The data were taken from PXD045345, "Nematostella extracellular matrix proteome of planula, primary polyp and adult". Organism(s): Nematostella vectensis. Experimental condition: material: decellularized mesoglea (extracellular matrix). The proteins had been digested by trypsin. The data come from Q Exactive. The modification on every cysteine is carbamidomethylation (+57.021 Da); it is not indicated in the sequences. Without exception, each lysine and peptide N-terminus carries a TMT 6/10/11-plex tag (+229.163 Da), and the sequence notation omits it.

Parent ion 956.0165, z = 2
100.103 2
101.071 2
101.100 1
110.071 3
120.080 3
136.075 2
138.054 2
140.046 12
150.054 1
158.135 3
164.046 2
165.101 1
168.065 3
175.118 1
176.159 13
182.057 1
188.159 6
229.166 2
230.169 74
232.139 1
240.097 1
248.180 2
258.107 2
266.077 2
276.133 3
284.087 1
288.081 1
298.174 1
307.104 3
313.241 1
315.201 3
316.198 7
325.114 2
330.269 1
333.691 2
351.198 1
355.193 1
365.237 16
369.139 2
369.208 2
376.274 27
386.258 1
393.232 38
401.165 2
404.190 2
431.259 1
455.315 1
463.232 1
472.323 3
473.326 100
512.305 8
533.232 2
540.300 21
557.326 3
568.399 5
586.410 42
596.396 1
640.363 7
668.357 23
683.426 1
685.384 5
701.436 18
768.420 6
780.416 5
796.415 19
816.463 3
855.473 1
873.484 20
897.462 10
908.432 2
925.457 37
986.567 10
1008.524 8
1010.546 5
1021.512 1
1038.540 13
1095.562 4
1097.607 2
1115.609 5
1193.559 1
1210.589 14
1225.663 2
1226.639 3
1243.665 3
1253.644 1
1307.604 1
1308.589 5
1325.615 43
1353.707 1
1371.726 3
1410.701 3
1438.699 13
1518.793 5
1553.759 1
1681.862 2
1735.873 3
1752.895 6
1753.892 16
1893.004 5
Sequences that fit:
1) YFQQEIGDDLPK (99%)
Modifications: only the fixed ones
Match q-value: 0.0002
Precursor neutral mass: 1910.018 Da
Stretches of unproven order: none
Fragment annotation: 101.071 (Q immonium) | 120.080 (F immonium) | 136.075 (Y immonium) | 230.169 (tag ion) | 240.097 (internal QE-H2O) | 258.107 (internal QE) | 276.133 (internal FQ) | 288.081 (internal GDD) | 365.237 (a1+) | 376.274 (y1+) | 393.232 (b1+) | 401.165 (internal IGDD) | 404.190 (internal FQQ) | 455.315 (y2-H2O+) | 473.326 (y2+) | 512.305 (a2+) | 533.232 (internal FQQE) | 540.300 (b2+) | 568.399 (y3-H2O+) | 586.410 (y3+) | 640.363 (a3+) | 668.357 (b3+) | 683.426 (y4-H2O+) | 701.436 (y4+) | 768.420 (a4+) | 796.415 (b4+) | 816.463 (y5+) | 855.473 (y6-H2O+) | 873.484 (y6+) | 897.462 (a5+) | 908.432 (b5-NH3+) | 925.457 (b5+) | 986.567 (y7+) | 1010.546 (a6+) | 1021.512 (b6-NH3+) | 1038.540 (b6+) | 1095.562 (b7+) | 1097.607 (y8-H2O+) | 1115.609 (y8+) | 1193.559 (b8-NH3+) | 1210.589 (b8+) | 1225.663 (y9-H2O+) | 1226.639 (y9-NH3+) | 1243.665 (y9+) | 1307.604 (b9-H2O+) | 1308.589 (b9-NH3+) | 1325.615 (b9+) | 1353.707 (y10-H2O+) | 1371.726 (y10+) | 1410.701 (a10+) | 1438.699 (b10+) | 1518.793 (y11+)